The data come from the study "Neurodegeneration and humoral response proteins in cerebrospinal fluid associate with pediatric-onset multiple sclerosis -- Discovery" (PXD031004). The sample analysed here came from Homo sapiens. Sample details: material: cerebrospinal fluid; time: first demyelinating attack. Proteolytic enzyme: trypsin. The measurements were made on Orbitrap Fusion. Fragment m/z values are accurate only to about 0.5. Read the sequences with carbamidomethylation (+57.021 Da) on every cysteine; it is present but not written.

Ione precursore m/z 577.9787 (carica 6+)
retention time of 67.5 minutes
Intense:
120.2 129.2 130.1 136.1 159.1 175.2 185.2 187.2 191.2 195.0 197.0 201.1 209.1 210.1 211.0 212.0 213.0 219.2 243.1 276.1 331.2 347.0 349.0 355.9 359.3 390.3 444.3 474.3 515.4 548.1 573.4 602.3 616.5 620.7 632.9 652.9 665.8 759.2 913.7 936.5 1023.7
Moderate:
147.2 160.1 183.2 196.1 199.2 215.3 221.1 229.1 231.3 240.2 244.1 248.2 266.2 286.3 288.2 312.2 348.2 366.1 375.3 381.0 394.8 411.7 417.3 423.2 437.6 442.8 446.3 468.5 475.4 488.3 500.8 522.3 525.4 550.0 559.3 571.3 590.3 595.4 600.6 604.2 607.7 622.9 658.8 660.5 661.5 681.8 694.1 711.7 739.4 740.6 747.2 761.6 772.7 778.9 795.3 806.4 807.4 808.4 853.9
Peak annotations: 175.2 [y1]; 276.1 [y2]; 375.3 [y3]; 474.3 [y4]; 573.4 [y5]; 936.5 [y8]; 1023.7 [y9]; 665.8 [y12(2+)]; 913.7 [y16(2+)]; 806.4 [b7]; 602.3 [b6-H2O]; 120.2 [F immonium]; 159.1 [W immonium]; 475.4 [y4 isotope]
Best match: EKAGFSWIEVTFKNPLVWVHASPEHVVVTR 99%
Modifications: none
Monoisotopic mass: 3461.8248 Da
Share of listed intensity explained: 19%
Bonds covered: 10 of 29
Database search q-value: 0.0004
Organism: Homo sapiens
Measured neutral mass: 3461.829 Da
Residues whose order the peaks leave open: E1-W7, I8-N14, P15-W18, V19-A21, P23-H25